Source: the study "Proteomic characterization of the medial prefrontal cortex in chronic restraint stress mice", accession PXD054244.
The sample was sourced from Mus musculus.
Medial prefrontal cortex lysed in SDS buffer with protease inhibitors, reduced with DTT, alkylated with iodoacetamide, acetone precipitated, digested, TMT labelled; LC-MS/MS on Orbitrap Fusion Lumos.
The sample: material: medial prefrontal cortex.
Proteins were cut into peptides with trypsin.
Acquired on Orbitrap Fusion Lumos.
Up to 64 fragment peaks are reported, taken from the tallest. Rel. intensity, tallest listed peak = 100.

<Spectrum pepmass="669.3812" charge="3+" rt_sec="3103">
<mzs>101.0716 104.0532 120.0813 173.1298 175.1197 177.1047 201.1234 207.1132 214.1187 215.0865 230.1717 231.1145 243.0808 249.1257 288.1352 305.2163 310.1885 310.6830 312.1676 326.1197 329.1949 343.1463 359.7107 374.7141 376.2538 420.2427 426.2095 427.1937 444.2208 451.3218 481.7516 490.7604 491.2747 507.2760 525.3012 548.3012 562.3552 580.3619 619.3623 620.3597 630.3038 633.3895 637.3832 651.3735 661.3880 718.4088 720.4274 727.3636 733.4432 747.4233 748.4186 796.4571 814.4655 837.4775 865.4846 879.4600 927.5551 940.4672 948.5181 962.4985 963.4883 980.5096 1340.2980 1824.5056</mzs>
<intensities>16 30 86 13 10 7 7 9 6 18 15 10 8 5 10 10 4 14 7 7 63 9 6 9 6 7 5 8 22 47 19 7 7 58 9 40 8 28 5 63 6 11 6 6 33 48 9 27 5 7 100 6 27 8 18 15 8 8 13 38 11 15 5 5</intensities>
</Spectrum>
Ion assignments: 451.3218 -> y1 +K[+304.2071]; 580.3619 -> y2 +E; 814.4655 -> y4 +SF; 927.5551 -> y5 +L; 507.2760 -> b2 +[+304.2071]-SD; 620.3597 -> b3 +L; 748.4186 -> b4 +Q; 879.4600 -> b5 +M; 980.5096 -> b6 +T; 562.3552 -> y2-H2O; 796.4571 -> y4-H2O; 962.4985 -> b6-H2O; 963.4883 -> b6-NH3; 720.4274 -> a4; 173.1298 -> int(TV-CO); 201.1234 -> int(TV); 101.0716 -> immonium Q; 104.0532 -> immonium M; 120.0813 -> immonium F; 305.2163 -> intact tag
Rank 1: [+304.2071]-SDLQMTVLSFEK[+304.2071] (secure)
Chemical formula: C77[13C]14H150N16[15N]4O27S
Theoretical neutral mass: 2005.1051 Da
Bond coverage: 9 of 11
Organism: Mus musculus
Measured neutral mass: 2005.122 Da